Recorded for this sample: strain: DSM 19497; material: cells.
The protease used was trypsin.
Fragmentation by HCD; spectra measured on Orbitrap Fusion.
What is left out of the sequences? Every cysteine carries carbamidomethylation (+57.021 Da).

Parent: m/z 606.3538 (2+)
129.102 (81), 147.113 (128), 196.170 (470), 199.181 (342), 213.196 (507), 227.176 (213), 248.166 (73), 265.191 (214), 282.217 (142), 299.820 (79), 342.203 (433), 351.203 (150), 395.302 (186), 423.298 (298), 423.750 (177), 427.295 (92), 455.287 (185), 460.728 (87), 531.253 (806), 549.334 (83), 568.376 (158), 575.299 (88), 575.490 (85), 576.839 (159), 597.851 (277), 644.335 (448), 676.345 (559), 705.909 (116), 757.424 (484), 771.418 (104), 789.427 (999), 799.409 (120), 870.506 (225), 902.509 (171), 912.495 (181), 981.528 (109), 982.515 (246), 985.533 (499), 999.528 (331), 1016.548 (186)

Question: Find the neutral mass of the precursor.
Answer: Neutral mass = 2 × (m/z − 1.00728) = 1210.693 Da.

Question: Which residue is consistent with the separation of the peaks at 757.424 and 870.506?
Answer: The two peaks differ by 113.082; this matches leucine or isoleucine (L/I), residue mass 113.084.

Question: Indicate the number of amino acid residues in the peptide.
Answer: It has 11 residues.

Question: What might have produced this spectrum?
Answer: LLDLLLPSGDR
Match confidence: 99%

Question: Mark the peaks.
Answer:
mz,ion
531.253,y5
644.335,y6
757.424,y7
870.506,y8
985.533,y9
227.176,b2
342.203,b3
455.287,b4
568.376,b5
199.181,a2
427.295,a4

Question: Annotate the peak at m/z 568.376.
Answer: m/z 568.376 corresponds to b5, i.e. the first 5 residues (LLDLL), charge 1+.